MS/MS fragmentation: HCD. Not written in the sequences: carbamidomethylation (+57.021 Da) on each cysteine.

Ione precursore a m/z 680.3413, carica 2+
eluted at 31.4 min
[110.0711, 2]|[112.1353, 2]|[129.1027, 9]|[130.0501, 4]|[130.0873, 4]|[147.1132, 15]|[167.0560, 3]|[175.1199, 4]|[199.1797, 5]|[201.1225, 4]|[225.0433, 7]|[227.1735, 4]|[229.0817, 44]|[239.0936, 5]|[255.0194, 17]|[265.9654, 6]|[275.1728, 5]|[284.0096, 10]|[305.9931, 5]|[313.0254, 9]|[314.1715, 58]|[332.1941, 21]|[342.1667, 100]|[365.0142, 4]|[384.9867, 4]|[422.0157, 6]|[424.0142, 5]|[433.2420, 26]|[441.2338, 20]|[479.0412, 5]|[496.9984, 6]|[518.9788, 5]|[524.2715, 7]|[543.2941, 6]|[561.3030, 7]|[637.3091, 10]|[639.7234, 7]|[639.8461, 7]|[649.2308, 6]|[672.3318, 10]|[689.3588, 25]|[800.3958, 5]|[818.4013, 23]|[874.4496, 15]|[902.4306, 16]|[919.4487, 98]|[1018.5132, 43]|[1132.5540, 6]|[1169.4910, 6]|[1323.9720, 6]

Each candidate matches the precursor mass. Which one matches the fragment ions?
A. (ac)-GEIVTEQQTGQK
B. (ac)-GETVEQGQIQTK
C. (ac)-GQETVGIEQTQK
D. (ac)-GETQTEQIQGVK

A

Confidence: firm
Explained peaks: 129.1027 = y1-H2O; 130.0873 = y1-NH3; 147.1132 = y1; 201.1225 = internal VT; 229.0817 = b2; 275.1728 = y2; 314.1715 = a3; 332.1941 = y3; 342.1667 = b3; 433.2420 = y4; 441.2338 = b4; 524.2715 = b5-H2O; 543.2941 = y5-H2O; 561.3030 = y5; 672.3318 = y6-NH3; 689.3588 = y6; 800.3958 = y7-H2O; 818.4013 = y7; 902.4306 = y8-NH3; 919.4487 = y8; 1018.5132 = y9